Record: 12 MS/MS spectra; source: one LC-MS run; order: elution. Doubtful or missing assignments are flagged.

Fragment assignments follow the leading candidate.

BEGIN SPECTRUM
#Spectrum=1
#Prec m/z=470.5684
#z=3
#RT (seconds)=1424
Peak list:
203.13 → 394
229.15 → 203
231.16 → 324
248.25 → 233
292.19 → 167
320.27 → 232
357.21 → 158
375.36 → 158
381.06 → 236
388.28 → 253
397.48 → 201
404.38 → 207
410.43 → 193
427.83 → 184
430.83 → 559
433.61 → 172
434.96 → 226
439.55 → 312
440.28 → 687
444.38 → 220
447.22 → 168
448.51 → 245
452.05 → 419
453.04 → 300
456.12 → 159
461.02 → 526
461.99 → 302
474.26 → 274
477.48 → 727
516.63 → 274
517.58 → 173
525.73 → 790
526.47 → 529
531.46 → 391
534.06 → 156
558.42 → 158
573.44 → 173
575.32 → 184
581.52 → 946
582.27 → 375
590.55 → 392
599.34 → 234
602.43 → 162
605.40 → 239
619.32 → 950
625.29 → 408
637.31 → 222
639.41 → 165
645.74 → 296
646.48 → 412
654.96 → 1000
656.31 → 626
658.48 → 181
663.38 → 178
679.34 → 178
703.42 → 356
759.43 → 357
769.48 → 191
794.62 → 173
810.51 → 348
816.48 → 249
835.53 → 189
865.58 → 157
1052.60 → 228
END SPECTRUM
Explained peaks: 248.25 (y2); 474.26 (y4); 575.32 (y5); 646.48 (y6); 759.43 (y7); 477.48 (y8^2+); 525.73 (y9^2+); 590.55 (y10^2+); 654.96 (y11^2+); 231.16 (b2); 835.53 (b7); 558.42 (y5-NH3); 203.13 (a2)
Candidates:
1. TEEPH(+57.02)IATPETK - favoured

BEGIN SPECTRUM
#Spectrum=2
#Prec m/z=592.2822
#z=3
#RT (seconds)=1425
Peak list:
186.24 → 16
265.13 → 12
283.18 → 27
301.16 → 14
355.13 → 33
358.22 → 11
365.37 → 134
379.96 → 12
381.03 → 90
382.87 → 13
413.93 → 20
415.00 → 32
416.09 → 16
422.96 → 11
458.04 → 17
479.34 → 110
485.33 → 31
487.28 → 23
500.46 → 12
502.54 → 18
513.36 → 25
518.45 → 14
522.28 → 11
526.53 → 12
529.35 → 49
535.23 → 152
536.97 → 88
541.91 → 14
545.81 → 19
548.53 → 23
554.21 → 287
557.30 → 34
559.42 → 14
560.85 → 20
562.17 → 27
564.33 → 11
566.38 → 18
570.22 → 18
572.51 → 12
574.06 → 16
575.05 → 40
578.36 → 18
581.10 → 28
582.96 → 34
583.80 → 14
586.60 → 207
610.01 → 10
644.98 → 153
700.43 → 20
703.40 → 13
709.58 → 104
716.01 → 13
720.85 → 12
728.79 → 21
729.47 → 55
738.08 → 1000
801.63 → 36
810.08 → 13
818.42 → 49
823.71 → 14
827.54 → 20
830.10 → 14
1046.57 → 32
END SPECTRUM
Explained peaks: 729.47 (y6); 365.37 (y6^2+); 479.34 (y8^2+); 536.97 (y9^2+); 644.98 (y11^2+); 709.58 (y12^2+); 738.08 (y13^2+); 535.23 (y14^3+); 554.21 (y15^3+); 487.28 (b5); 818.42 (b8); 1046.57 (b10); 581.10 (b11^2+); 485.33 (y4-NH3); 827.54 (y7-NH3); 700.43 (y12-H2O^2+); 283.18 (b3-H2O); 586.60 (precursor-H2O^3+)
Candidates:
1. N(+0.98)GKGETDDIDNLGNRR - secure

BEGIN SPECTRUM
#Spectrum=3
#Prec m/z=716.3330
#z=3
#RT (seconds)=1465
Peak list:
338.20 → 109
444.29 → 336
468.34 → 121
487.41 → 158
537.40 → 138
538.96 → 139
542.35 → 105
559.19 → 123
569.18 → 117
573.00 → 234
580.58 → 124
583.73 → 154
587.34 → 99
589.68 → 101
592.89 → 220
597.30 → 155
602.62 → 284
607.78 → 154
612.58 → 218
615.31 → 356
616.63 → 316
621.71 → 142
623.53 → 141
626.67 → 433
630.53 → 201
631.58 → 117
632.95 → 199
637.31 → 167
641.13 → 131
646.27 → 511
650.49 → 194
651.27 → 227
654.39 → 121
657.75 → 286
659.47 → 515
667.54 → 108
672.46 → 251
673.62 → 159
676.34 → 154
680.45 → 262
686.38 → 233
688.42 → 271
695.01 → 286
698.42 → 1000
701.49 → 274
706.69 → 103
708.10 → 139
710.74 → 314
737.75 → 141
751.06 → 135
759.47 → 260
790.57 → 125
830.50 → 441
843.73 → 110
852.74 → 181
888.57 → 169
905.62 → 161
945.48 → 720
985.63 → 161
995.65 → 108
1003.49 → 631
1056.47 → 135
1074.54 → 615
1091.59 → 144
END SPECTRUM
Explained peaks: 444.29 (y4); 559.19 (y5); 646.27 (y6); 759.47 (y7); 830.50 (y8); 945.48 (y9); 537.40 (y10^2+); 573.00 (y11^2+); 630.53 (y12^2+); 1003.49 (b8); 1074.54 (b9); 659.47 (b11^2+); 695.01 (b12^2+); 852.74 (b15^2+); 698.42 (b6-H2O); 650.49 (b11-H2O^2+); 688.42 (a6); 710.74 (precursor-H2O^3+)
Candidates:
1. ETRETVD(+57.02)DAKDAISDGPDR - uncertain
2. ETRE(+57.02)TVDDAKDAISDGPDR - outside chance
3. E(+57.02)TRETVDDAKDAISDGPDR - outside chance
4. (+57.02)-ETRETVDDAKDAISDGPDR - outside chance

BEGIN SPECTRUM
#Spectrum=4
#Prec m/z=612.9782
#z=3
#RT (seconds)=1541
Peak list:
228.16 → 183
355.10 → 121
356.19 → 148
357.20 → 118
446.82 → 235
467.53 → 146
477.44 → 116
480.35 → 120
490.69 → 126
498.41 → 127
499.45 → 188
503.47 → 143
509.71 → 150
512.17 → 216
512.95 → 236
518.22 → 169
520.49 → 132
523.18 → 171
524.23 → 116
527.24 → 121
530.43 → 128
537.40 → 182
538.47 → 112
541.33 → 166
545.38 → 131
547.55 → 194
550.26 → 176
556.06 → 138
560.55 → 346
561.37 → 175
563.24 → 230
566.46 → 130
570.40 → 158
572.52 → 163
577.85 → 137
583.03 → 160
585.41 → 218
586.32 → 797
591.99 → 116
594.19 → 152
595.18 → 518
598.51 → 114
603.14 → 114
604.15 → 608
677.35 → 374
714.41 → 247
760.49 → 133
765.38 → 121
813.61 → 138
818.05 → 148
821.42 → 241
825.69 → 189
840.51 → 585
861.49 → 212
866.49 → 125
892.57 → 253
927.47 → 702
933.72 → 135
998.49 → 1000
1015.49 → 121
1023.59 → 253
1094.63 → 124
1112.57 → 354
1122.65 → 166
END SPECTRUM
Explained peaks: 586.32 (y5); 714.41 (y6); 813.61 (y7); 1015.49 (y9); 821.42 (b7); 892.57 (b8); 446.82 (b8^2+); 1023.59 (b9); 1122.65 (b10); 228.16 (y2-H2O); 927.47 (y8-NH3); 998.49 (y9-NH3); 503.47 (b9-H2O^2+)
Candidates:
1. LHREDGIAMVQPENAR selected as M+1 - favoured

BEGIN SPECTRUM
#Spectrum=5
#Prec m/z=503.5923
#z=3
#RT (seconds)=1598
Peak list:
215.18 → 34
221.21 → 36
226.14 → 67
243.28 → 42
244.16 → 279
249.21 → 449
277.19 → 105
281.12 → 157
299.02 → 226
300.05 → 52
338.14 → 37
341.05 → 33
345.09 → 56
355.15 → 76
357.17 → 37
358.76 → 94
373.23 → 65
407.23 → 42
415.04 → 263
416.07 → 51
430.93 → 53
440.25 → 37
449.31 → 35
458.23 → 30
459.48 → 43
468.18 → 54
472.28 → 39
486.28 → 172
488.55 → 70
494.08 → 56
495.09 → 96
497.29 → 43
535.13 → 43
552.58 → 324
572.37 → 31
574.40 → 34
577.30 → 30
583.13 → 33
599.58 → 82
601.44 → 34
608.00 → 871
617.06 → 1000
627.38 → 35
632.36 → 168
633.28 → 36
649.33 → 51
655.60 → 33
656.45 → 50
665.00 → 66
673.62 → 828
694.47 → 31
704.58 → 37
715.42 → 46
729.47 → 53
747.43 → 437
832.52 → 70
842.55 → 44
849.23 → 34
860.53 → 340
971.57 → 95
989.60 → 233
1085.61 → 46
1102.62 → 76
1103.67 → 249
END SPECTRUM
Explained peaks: 244.16 (y2); 407.23 (y3); 632.36 (y5); 747.43 (y6); 860.53 (y7); 1103.67 (y9); 552.58 (y9^2+); 617.06 (y10^2+); 673.62 (y11^2+); 277.19 (b2); 649.33 (b5); 1102.62 (b9); 486.28 (y4-H2O); 729.47 (y6-H2O); 842.55 (y7-H2O); 608.00 (y10-H2O^2+); 249.21 (a2)
Candidates:
1. YLEGE(+57.02)IDKPYPK - uncertain
2. YLE(+57.02)GEIDKPYPK - outside chance

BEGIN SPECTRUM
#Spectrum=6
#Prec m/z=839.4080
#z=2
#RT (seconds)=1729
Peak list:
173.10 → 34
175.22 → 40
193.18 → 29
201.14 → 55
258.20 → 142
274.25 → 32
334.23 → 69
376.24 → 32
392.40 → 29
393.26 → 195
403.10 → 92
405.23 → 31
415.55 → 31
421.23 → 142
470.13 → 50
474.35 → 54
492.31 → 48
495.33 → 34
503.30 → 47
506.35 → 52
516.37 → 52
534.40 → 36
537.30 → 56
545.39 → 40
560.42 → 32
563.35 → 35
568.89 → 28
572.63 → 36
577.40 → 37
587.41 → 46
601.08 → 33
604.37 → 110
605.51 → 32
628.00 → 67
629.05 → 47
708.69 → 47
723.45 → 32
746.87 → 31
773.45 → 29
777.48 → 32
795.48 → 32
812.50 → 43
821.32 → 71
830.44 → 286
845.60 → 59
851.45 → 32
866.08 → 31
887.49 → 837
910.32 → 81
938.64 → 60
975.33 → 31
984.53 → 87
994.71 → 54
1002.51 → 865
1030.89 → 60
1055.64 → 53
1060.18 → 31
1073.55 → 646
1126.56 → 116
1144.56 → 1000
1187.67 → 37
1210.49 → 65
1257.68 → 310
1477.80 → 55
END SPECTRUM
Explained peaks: 175.22 (y1); 503.30 (y4); 604.37 (y5); 887.49 (y8); 1002.51 (y9); 1073.55 (y10); 537.30 (y10^2+); 1144.56 (y11); 1257.68 (y12); 1477.80 (y14); 201.14 (b2); 258.20 (b3); 421.23 (b4); 534.40 (b5); 812.50 (y7-H2O); 984.53 (y9-H2O); 1126.56 (y11-H2O); 403.10 (b4-H2O); 516.37 (b5-H2O); 773.45 (b8-H2O); 173.10 (a2); 393.26 (a4); 506.35 (a5); 577.40 (a6)
Candidates:
1. SLGYIAAN(+0.98)GPETAQER - secure

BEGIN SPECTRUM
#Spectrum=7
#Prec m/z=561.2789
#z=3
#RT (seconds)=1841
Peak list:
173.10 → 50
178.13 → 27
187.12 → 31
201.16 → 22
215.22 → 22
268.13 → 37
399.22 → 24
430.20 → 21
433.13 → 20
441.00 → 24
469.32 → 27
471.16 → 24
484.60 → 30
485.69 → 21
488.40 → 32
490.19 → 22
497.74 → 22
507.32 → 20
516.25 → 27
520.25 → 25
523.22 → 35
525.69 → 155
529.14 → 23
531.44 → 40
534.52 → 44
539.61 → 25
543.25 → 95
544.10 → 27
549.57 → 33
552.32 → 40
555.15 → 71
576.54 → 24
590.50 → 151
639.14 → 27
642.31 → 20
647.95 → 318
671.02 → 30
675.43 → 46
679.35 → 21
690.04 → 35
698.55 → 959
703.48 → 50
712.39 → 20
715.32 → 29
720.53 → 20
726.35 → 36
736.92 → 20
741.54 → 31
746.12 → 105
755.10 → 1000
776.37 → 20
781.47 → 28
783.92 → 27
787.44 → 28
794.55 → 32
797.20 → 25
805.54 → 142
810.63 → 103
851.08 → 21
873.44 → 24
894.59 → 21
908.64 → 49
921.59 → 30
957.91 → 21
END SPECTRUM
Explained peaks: 523.22 (y4); 781.47 (y6); 469.32 (y7^2+); 525.69 (y8^2+); 590.50 (y9^2+); 647.95 (y10^2+); 698.55 (y11^2+); 755.10 (y12^2+); 805.54 (y13^2+); 173.10 (b2); 746.12 (y12-H2O^2+); 268.13 (b3-H2O)
Candidates:
1. ATLTDELREEYGQR selected as M+1 - secure

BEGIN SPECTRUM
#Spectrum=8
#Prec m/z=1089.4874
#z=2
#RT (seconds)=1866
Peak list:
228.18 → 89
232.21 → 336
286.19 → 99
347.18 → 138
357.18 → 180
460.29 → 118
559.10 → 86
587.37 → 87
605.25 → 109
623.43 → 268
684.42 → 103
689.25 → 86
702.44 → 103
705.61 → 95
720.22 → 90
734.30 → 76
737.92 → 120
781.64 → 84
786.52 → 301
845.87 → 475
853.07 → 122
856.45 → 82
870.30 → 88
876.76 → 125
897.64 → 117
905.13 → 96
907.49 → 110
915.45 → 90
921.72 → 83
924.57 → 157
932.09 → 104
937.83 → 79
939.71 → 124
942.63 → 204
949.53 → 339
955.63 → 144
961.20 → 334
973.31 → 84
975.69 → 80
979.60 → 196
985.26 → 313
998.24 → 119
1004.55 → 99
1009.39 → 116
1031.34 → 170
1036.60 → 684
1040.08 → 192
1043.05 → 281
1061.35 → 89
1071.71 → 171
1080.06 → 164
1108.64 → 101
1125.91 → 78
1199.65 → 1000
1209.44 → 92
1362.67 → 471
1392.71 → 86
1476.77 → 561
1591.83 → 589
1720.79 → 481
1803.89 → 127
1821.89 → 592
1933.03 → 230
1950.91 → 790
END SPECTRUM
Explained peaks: 232.21 (y2); 347.18 (y3); 460.29 (y4); 623.43 (y5); 786.52 (y6); 949.53 (y7); 1036.60 (y8); 1199.65 (y9); 1362.67 (y10); 1476.77 (y11); 1591.83 (y12); 1720.79 (y13); 1821.89 (y14); 1950.91 (y15); 1040.08 (y16^2+); 228.18 (b2); 357.18 (b3); 587.37 (b5); 702.44 (b6); 979.60 (b8); 1392.71 (b11); 684.42 (b6-H2O); 1803.89 (y14-H2O or a14)
Candidates:
1. VKETEDNYYSYYYLN(+0.98)GR - secure

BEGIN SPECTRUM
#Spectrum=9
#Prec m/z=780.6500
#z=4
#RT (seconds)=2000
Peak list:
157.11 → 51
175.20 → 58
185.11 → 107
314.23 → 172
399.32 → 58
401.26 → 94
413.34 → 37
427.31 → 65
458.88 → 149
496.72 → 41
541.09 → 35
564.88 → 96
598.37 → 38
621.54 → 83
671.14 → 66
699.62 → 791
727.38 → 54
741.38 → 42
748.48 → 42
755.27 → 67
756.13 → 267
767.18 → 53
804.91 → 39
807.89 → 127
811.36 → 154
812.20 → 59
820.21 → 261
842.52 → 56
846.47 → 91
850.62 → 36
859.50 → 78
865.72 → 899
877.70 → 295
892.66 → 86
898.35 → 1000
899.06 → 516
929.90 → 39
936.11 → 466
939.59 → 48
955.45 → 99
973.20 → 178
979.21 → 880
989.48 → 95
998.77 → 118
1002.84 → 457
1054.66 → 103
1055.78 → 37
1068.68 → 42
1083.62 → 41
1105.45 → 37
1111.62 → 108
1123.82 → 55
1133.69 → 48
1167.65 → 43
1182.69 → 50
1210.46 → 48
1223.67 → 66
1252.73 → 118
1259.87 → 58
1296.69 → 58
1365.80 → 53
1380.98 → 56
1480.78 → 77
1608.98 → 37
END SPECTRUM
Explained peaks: 175.20 (y1); 401.26 (y6^2+); 458.88 (y7^2+); 564.88 (y9^2+); 621.54 (y10^2+); 671.14 (y11^2+); 699.62 (y12^2+); 820.21 (y14^2+); 877.70 (y15^2+); 998.77 (y17^2+); 807.89 (y21^3+); 846.47 (y22^3+); 898.35 (y24^3+); 936.11 (y25^3+); 979.21 (y26^3+); 1002.84 (y27^3+); 185.11 (b2); 314.23 (b3); 427.31 (b4); 1252.73 (b12); 1365.80 (b13); 1480.78 (b14); 1608.98 (b15); 804.91 (b15^2+); 939.59 (b18^2+); 1111.62 (y9-NH3); 1223.67 (y10-H2O); 989.48 (y17-H2O^2+); 399.32 (a4); 756.13 (y13^2+ or y20^3+); 811.36 (y14-H2O^2+ or y14-NH3^2+); 973.20 (y26-H2O^3+ or y26-NH3^3+)
Candidates:
1. LAEIVGDRGPDEIDQIGVLPDDRQNIDR selected as M+1 - secure

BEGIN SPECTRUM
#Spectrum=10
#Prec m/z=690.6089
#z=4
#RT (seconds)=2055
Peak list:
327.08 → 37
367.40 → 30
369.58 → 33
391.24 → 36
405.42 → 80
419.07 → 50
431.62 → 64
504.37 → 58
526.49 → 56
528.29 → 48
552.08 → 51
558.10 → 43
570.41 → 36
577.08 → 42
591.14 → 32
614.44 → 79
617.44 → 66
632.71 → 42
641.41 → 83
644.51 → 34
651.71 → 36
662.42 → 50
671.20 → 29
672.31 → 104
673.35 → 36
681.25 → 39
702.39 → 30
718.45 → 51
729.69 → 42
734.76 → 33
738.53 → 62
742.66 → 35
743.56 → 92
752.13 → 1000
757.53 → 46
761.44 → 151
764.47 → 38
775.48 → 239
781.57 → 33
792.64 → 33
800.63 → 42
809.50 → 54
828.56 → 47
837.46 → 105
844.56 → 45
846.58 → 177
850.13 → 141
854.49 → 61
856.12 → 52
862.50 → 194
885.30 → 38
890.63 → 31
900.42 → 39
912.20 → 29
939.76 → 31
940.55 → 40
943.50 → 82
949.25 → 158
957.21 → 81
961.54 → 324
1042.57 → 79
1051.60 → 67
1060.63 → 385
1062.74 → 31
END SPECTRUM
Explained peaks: 391.24 (y3); 504.37 (y4); 617.44 (y5); 718.45 (y6); 775.48 (y7); 846.58 (y8); 961.54 (y9); 1060.63 (y10); 949.25 (y18^2+); 614.44 (b6); 761.44 (b7); 862.50 (b8); 752.13 (b14^2+); 850.13 (b16^2+); 957.21 (b18^2+); 757.53 (y7-H2O); 943.50 (y9-H2O); 1042.57 (y10-H2O); 844.56 (b8-H2O)
Candidates:
1. VTAKDVFTPGDKENPVVDAGTLLDEK selected as M+1 - secure

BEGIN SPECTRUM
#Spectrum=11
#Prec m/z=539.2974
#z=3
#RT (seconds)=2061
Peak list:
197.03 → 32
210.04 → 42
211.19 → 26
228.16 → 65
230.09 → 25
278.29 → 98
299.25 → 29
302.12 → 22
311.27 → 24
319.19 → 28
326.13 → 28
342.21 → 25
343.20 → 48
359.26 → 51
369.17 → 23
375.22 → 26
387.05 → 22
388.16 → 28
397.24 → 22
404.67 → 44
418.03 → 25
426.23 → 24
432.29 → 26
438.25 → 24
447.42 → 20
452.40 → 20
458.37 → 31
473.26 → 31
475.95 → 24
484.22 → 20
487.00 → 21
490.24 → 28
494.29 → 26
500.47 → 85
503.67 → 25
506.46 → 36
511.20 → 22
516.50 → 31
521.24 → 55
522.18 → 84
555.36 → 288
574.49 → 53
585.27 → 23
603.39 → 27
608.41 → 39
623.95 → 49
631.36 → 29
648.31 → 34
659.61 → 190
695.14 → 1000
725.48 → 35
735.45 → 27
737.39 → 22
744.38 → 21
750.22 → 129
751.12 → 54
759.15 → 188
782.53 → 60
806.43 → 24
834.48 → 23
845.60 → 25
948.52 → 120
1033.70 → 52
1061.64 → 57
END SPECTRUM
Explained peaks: 359.26 (y3); 458.37 (y4); 555.36 (y5); 278.29 (y5^2+); 725.48 (y7); 782.53 (y8); 574.49 (y11^2+); 623.95 (y12^2+); 659.61 (y13^2+); 695.14 (y14^2+); 759.15 (y15^2+); 299.25 (b3); 735.45 (b7); 834.48 (b8); 948.52 (b10); 1061.64 (b11); 750.22 (y15-H2O^2+); 522.18 (b11-H2O^2+)
Candidates:
1. VQAAVDEVGGLPVIAR + a sodium ion in place of a proton (+21.982 Da) (site open) - probable

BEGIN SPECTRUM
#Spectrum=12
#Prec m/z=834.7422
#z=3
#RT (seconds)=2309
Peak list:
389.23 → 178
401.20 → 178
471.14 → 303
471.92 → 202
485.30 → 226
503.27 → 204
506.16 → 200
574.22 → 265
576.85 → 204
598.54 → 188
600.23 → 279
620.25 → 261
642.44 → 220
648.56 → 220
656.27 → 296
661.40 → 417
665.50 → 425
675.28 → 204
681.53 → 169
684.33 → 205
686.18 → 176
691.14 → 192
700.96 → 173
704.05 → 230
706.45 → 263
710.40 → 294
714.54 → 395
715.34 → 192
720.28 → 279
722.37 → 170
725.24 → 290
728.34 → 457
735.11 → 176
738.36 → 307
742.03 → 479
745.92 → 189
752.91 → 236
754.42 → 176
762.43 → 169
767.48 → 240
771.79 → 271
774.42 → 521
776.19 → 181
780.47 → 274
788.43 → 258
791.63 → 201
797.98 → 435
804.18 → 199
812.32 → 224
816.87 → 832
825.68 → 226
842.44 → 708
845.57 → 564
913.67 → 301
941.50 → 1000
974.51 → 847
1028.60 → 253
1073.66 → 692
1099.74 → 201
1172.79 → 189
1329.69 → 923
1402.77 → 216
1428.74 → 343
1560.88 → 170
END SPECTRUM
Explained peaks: 503.27 (y4); 661.40 (y6); 774.42 (y7); 845.57 (y8); 974.51 (y9); 1073.66 (y10); 1172.79 (y11); 1402.77 (y13); 1560.88 (y15); 485.30 (b4); 600.23 (b5); 728.34 (b6); 842.44 (b7); 941.50 (b8); 471.14 (b8^2+); 1028.60 (b9); 1329.69 (b12); 665.50 (b12^2+); 1428.74 (b13); 710.40 (b6-H2O); 1099.74 (y21-H2O^2+ or b10)
Candidates:
1. REQADQNVSADDVVEALSAELNK selected as M+1 - secure

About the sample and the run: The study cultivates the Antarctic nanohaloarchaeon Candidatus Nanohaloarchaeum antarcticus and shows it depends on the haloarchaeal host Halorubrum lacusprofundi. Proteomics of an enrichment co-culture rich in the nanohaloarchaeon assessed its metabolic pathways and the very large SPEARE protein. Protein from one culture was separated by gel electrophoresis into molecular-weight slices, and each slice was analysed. The sample: run type: fraction series; organism: Candidatus Nanohaloarchaeum antarcticus with Halorubrum lacusprofundi (enrichment co-culture); material: cells (whole cell protein extract); extract: SDS-PAGE gel slice, in-gel trypsin digest; fraction: gel slice 175-315 kDa. The proteins had been digested by trypsin. Mass spectrometer: Orbitrap Fusion Lumos. Fragment masses are of low resolution, good to about 0.5 m/z.